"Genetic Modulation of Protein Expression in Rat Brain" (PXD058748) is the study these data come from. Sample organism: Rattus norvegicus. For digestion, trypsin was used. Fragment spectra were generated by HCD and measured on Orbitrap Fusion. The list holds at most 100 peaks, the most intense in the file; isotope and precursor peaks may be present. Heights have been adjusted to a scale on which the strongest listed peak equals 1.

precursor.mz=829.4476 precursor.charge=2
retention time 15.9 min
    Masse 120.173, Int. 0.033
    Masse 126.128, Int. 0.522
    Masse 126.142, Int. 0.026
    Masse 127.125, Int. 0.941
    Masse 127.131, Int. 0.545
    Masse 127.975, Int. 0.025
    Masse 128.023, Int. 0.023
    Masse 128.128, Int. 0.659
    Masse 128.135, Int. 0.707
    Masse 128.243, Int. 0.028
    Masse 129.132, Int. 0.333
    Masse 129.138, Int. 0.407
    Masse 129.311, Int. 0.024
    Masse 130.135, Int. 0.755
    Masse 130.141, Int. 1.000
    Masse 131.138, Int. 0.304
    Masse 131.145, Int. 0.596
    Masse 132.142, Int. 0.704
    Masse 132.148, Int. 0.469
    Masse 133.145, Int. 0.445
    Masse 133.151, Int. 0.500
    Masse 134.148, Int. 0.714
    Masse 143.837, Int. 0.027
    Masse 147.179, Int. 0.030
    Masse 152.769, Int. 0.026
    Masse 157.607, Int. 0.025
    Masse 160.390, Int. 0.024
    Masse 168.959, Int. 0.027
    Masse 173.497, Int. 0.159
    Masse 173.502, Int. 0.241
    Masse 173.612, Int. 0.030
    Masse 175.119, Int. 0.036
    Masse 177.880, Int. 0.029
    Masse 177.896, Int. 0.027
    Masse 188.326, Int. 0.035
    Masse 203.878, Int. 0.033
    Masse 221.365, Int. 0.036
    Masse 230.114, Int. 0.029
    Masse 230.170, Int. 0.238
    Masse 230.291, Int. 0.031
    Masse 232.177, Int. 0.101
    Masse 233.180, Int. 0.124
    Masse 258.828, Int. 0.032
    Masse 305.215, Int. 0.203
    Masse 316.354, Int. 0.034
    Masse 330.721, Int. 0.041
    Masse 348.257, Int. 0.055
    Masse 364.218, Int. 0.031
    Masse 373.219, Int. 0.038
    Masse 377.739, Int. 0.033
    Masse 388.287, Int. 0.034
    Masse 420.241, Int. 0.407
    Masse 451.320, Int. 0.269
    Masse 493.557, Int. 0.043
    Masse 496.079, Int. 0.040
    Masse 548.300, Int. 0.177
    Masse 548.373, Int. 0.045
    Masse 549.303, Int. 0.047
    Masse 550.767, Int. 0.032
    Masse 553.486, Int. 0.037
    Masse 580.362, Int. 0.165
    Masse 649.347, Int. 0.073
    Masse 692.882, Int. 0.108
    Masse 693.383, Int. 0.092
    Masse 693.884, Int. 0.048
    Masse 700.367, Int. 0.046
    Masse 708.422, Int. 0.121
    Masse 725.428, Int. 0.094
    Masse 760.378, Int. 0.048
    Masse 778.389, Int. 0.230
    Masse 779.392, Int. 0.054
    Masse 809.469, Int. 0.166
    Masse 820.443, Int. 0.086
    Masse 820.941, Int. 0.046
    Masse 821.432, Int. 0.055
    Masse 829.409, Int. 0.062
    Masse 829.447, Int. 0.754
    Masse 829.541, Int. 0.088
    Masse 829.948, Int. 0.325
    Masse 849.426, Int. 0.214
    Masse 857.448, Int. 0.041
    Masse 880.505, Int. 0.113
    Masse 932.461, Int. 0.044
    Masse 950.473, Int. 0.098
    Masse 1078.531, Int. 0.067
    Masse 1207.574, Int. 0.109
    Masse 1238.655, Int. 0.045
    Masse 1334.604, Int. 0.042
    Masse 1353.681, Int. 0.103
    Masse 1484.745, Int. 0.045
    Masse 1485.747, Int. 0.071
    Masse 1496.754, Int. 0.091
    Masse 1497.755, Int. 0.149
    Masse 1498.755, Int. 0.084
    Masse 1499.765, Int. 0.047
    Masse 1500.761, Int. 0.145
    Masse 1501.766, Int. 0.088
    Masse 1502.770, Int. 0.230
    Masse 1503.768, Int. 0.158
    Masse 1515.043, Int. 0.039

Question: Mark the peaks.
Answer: 126.13 reporter ion, 127.13 reporter ion, 127.13 reporter ion, 128.13 reporter ion, 128.14 reporter ion, 129.13 reporter ion, 129.14 reporter ion, 130.14 reporter ion, 130.14 reporter ion, 131.14 reporter ion, 131.15 reporter ion, 132.14 reporter ion, 132.15 reporter ion, 133.15 reporter ion, 133.15 reporter ion, 134.15 reporter ion, 230.11 internal QT, 305.22 tag ion, 420.24 b1, 451.32 y1, 548.30 b2, 549.30 b2 13C, 580.36 y2, 649.35 b3, 708.42 y3, 760.38 b4-H2O, 778.39 b4, 779.39 b4 13C, 809.47 y4, 820.44 prec-H2O++, 820.94 prec-H2O++ 13C, 821.43 a5, 829.45 prec++, 829.95 prec++ 13C, 849.43 b5, 880.51 y5, 932.46 b6-H2O, 950.47 b6, 1078.53 b7, 1207.57 b8, 1238.66 y8

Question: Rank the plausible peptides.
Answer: [+304.2071]-DQTEATQEK[+304.2071] (confident, 99%)